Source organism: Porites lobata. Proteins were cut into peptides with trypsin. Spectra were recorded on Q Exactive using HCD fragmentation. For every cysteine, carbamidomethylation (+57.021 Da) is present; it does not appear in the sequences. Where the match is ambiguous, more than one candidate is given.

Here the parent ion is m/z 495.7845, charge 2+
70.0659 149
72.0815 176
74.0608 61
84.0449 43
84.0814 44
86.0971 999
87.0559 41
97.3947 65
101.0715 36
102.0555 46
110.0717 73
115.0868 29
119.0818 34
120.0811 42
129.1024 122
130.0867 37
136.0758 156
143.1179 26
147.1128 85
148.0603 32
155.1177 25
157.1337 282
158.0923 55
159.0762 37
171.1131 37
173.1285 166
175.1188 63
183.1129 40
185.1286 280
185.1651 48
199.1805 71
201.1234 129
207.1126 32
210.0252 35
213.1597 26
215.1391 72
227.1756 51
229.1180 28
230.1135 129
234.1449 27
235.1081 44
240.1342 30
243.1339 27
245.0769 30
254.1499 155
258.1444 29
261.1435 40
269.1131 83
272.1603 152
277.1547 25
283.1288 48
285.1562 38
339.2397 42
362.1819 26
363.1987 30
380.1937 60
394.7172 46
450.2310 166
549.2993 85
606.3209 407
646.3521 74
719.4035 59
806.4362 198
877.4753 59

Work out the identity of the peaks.
- 175.1188: y_1 +R
- 363.1987: y_3 +TS
- 450.2310: y_4 +S
- 549.2993: y_5 +V
- 606.3209: y_6 +G
- 719.4035: y_7 +L
- 806.4362: y_8 +S
- 877.4753: y_9 +A
- 185.1286: b_2 +LA
- 272.1603: b_3 +S
- 158.0923: y_1-NH3
- 394.7172: y_8-H2O(2+)
- 254.1499: b_3-H2O
- 157.1337: a_2
- 143.1179: int LG-CO
- 159.0762: int AS
- 171.1131: int LG
- 173.1285: int SL-CO
- 183.1129: int SL-H2O
- 201.1234: int SL
- 240.1342: int SLG-H2O
- 258.1444: int SLG
- 72.0815: V immonium
- 74.0608: T immonium
- 86.0971: L/I immonium

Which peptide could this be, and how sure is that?
LASLGVSTSR
How sure: 0.99

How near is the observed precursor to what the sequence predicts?
Calculated m/z 495.7826 implies an error of +3.9 ppm.

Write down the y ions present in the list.
y1, y3, y4, y5, y6, y7, y8 and y9.